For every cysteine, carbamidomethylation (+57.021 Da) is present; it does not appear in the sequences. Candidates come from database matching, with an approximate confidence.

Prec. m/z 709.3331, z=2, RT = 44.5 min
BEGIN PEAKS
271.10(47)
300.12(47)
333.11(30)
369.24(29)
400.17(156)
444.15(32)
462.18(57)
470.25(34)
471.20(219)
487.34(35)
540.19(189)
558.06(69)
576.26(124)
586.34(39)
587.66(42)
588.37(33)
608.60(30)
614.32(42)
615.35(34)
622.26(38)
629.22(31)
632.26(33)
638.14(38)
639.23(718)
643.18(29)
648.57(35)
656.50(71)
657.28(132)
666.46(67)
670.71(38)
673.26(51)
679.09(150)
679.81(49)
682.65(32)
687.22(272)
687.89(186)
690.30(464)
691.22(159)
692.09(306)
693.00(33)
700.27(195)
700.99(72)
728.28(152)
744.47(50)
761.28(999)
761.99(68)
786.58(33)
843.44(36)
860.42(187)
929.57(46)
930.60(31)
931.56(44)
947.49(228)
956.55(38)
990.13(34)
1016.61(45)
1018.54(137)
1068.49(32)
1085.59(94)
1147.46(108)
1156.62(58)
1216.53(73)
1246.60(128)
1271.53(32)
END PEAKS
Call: [+43.0058]-QVEASVANNEADK (confidence 90%)
Modifications: carbamylation on the N-terminus | Elemental formula: C56H92N18O25 | Calculated monoisotopic mass: 1416.6481 Da | Share of listed intensity explained: 67% | Bonds covered: 12 of 12 | Measured neutral mass: 1416.652 Da
Fragment matches: 761.28 y7+; 639.23 b6-H2O+; 690.30 y6+; 947.49 y9+; 471.20 b4+; 700.27 precursor-H2O++; 540.19 b5-H2O+; 860.42 y8+; 691.22 y6+ isotope; 400.17 b3+; 728.28 b7+; 1018.54 y10+; 657.28 b6+; 1246.60 y12+; 576.26 y5+; 1147.46 y11+; 1085.59 b10+; 1156.62 b11+; 462.18 y4+; 673.26 y6-NH3+; 271.10 b2+; 956.55 b9+; 843.44 y8-NH3+; 444.15 y4-H2O+; 1068.49 b10-NH3+; 1271.53 b12+; 333.11 y3+

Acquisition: organism=Bacillus subtilis subsp. subtilis str. 168. Sample details: strain: 168 trp+; material: cells; extract: Lys-C digest; method: LTQ Orbitrap Elite, CID. Note that fragmentation was by CID. Fragment m/z values are accurate only to about 0.5.